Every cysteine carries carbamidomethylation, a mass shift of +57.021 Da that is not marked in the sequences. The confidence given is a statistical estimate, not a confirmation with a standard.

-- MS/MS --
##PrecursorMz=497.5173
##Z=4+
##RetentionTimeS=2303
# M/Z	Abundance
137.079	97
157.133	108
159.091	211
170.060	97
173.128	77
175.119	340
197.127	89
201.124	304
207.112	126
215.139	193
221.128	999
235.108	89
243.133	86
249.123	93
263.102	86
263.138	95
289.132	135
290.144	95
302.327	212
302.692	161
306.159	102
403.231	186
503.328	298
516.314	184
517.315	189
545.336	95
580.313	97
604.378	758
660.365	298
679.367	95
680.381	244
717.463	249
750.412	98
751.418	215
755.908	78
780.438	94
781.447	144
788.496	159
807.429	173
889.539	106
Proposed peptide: TFDLNDKTYTAITSLKR
Probability: 0.99
Precursor mass error: -1.1 ppm | Matched intensity: 55% | Cleavages seen: 8 of 16 | Precursor neutral mass: 1986.040 Da
Annotated peaks:
ion	m/z
y1 +R	175.12
y4 +SLK	503.33
y5 +T	604.38
y5++	302.69
y6 +I	717.46
y7 +A	788.50
y8 +T	889.54
y13++	755.91
y15+++ +DL	580.31
b2 +TF	249.12
a2	221.13
internal SL-CO	173.13
internal IT-H2O	197.13
internal SL	201.12
internal IT	215.14
internal FD-CO	235.11
internal FD	263.10

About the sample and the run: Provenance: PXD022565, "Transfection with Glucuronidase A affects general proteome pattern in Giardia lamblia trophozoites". The sample derives from Giardia duodenalis assemblage B. Recorded for this sample: strain: WBC6; material: trophozoites; genotype: wild type (untransfected); medium: modified TYI-S-33. Proteolysis was carried out with trypsin. Spectra were acquired by HCD fragmentation; the instrument was Q Exactive HF.